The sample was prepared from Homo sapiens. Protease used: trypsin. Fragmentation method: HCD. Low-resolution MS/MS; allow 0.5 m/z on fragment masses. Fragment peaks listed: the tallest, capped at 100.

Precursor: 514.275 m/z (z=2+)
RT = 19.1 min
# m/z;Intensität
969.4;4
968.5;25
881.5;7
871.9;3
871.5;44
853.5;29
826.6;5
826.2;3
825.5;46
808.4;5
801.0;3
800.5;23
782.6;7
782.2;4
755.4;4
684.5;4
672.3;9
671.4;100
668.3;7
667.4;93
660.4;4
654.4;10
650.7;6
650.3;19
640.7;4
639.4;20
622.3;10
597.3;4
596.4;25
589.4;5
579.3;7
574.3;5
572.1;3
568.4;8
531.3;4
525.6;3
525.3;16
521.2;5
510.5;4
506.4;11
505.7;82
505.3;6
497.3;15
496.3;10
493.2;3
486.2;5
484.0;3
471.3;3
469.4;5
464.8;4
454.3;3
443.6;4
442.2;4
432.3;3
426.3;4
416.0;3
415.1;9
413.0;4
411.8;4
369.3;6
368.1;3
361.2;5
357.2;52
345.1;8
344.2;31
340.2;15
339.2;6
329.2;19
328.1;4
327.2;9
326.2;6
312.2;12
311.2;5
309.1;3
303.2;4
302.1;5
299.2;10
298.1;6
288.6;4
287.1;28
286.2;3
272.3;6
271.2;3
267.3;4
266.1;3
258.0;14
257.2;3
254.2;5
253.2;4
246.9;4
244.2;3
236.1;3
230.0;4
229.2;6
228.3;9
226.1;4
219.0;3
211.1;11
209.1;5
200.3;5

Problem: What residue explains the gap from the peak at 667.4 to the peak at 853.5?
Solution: gap=186.1; residue=tryptophan (W); residue mass=186.1

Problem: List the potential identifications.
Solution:
#1 RAEPAAAWR (99%)

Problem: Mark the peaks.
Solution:
361.2  y2
432.3  y3
574.3  y5
671.4  y6
800.5  y7
871.5  y8
228.3  b2
357.2  b3
454.3  b4
525.3  b5
596.4  b6
667.4  b7
853.5  b8
344.2  y2-NH3
654.4  y6-NH3
211.1  b2-NH3
339.2  b3-H2O
340.2  b3-NH3
650.3  b7-NH3
200.3  a2
329.2  a3
497.3  a5
568.4  a6
639.4  a7
505.7  prec-H2O(2+)
597.3  b6 M+1
668.3  b7 M+1
672.3  y6 M+1

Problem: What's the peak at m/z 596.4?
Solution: Identity of m/z 596.4: b6 - the first 6 residues (RAEPAA), charge 1+.

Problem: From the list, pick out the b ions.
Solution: b2, b3, b4, b5, b6, b7 and b8.

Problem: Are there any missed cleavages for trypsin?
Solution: The peptide has 1, after R1.